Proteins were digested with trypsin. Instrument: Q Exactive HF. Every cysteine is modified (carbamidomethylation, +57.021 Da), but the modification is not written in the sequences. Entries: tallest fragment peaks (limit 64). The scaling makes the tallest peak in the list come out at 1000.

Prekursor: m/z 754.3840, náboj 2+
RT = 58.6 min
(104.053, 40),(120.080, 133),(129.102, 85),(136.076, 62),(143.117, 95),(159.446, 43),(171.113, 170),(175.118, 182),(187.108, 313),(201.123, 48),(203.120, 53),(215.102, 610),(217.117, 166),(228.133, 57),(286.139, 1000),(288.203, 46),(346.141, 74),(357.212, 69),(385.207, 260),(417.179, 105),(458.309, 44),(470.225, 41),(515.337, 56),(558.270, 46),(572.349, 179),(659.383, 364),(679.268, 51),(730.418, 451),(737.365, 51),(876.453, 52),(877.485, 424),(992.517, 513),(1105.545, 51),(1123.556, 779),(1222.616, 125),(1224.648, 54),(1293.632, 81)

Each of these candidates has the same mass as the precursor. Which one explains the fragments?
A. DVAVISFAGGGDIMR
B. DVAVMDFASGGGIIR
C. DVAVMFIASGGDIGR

B, which is DVAVMDFASGGGIIR. Compare the matched b and y ions: 6 for A, 13 for B and 7 for C.

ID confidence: near certain
Identified fragments:
* 286.139 = b3
* 1123.556 = y11
* 215.102 = b2
* 992.517 = y10
* 730.418 = y8
* 877.485 = y9
* 659.383 = y7
* 187.108 = a2
* 385.207 = b4
* 175.118 = y1
* 572.349 = y6
* 171.113 = VA internal
* 120.080 = imm F
* 1222.616 = y12
* 417.179 = AVMD internal
* 143.117 = VA-CO internal
* 346.141 = VMD internal
* 357.212 = a4
* 228.133 = GGI internal
* 1105.545 = y11-H2O
* 288.203 = y2
* 458.309 = y4
* 104.053 = imm M